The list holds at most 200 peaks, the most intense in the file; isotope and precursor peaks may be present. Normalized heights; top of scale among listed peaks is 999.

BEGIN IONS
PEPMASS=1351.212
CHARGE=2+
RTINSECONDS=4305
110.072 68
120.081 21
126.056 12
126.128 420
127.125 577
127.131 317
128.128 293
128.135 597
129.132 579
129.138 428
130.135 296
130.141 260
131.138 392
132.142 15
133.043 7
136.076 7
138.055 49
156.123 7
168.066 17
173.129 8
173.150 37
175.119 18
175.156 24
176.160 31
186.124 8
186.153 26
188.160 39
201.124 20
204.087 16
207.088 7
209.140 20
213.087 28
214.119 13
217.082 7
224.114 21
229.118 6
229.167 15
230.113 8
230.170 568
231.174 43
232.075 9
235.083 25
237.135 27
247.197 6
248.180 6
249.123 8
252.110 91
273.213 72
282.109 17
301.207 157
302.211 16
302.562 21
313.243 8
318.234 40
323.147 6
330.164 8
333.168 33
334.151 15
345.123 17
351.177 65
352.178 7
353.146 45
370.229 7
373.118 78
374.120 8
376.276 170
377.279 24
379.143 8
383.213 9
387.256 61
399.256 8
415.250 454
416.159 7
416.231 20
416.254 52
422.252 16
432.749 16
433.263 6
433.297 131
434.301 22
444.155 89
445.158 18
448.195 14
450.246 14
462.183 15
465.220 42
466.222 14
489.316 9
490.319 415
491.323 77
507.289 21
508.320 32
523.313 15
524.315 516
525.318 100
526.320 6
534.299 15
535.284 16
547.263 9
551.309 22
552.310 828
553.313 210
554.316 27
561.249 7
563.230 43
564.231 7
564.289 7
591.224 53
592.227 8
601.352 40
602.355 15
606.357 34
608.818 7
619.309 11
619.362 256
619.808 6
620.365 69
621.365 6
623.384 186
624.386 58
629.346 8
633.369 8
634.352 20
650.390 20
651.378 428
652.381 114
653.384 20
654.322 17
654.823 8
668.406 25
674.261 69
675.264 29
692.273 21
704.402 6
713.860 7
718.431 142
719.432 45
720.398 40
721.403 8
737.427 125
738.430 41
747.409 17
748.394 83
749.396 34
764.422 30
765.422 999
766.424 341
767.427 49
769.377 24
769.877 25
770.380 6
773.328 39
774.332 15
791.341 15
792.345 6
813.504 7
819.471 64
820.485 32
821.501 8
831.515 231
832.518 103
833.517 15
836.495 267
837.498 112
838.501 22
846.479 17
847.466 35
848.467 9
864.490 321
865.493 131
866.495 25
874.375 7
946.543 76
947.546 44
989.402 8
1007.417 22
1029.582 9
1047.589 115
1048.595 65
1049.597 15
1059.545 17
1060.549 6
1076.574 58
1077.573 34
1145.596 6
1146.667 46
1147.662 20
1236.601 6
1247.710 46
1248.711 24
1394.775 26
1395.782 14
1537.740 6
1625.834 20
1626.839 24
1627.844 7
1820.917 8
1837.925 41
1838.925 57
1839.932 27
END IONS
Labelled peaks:
110.072 immonium H
120.081 immonium F
126.128 reporter ion
127.125 reporter ion
127.131 reporter ion
128.128 reporter ion
128.135 reporter ion
129.132 reporter ion
129.138 reporter ion
130.135 reporter ion
130.141 reporter ion
131.138 reporter ion
132.142 reporter ion isotope
133.043 immonium C(cam)
173.129 internal TV-28
186.124 internal VN-28
201.124 internal TV
209.140 internal HV-28
213.087 internal PD
214.119 internal VN
217.082 internal TD
224.114 internal NH-28
229.118 internal DL
230.170 tag ion
231.174 tag ion isotope
232.075 internal C[Carbamidomethyl]A
237.135 internal HV
249.123 internal FT
252.110 internal NH
273.213 a1
301.207 b1
302.211 b1 isotope
330.164 internal TDL
351.177 internal NHV
352.178 internal NHV isotope
373.118 internal PDC[Carbamidomethyl]
374.120 internal PDC[Carbamidomethyl] isotope
376.276 y1
377.279 y1 isotope
379.143 internal C[Carbamidomethyl]AF
387.256 a2
415.250 b2
416.254 b2 isotope
433.297 y2
434.301 y2 isotope
444.155 internal PDC[Carbamidomethyl]A
445.158 internal PDC[Carbamidomethyl]A isotope
450.246 internal HVNV
465.220 internal NHVN
466.222 internal NHVN isotope
490.319 y3
491.323 y3 isotope
524.315 a3
525.318 a3 isotope
526.320 a3 2nd isotope
534.299 b3-18
535.284 b3-17
552.310 b3
553.313 b3 isotope
554.316 b3 2nd isotope
591.224 internal PDC[Carbamidomethyl]AF
592.227 internal PDC[Carbamidomethyl]AF isotope
601.352 y4-18
602.355 y4-18 isotope
619.362 y4
620.365 y4 isotope
621.365 y4 2nd isotope
623.384 a4
624.386 a4 isotope
633.369 b4-18
634.352 b4-17
651.378 b4
652.381 b4 isotope
653.384 b4 2nd isotope
654.322 b10(2+)
654.823 b10(2+) isotope
692.273 internal PDC[Carbamidomethyl]AFT
718.431 y5
719.432 y5 isotope
737.427 a5
738.430 a5 isotope
747.409 b5-18
748.394 b5-17
749.396 b5-17 isotope
765.422 b5
766.424 b5 isotope
767.427 b5 2nd isotope
769.377 b12-18(2+)
769.877 b12-18(2+) isotope
770.380 b12-18(2+) 2nd isotope
813.504 y6-18
831.515 y6
832.518 y6 isotope
833.517 y6 2nd isotope
836.495 a6
837.498 a6 isotope
838.501 a6 2nd isotope
846.479 b6-18
847.466 b6-17
848.467 b6-17 isotope
864.490 b6
865.493 b6 isotope
866.495 b6 2nd isotope
946.543 y7
947.546 y7 isotope
1029.582 y8-18
1047.589 y8
1048.595 y8 isotope
1049.597 y8 2nd isotope
1059.545 b8-17
1060.549 b8-17 isotope
1076.574 b8
1077.573 b8 isotope
1146.667 y9
1147.662 y9 isotope
1236.601 b9
1247.710 y10
1248.711 y10 isotope
1394.775 y11
1395.782 y11 isotope
1537.740 b12-18
1625.834 y13
1626.839 y13 isotope
1627.844 y13 2nd isotope
1837.925 y15
1838.925 y15 isotope
1839.932 y15 2nd isotope
Likeliest peptide: [TMT6plex]-ANHVNVPDC[Carbamidomethyl]AFTVTDLVEGGK[TMT6plex] (secure, 99%)
Modified residues: a TMT 6/10/11-plex tag on the N-terminus, carbamidomethylation on C9 and a TMT 6/10/11-plex tag on K21; Monoisotopic mass: 2700.3947 Da; Matched intensity: 91%; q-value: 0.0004; Protein: Titin (Ttn, A2ASS6); Location: 22112-22132; Neutral mass: 2700.409 Da

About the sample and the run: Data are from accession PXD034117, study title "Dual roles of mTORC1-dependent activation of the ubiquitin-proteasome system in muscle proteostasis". Material from Mus musculus was analysed. Recorded for this sample: material: skeletal muscle. The sample was digested using trypsin. The instrument in this experiment was Q Exactive HF.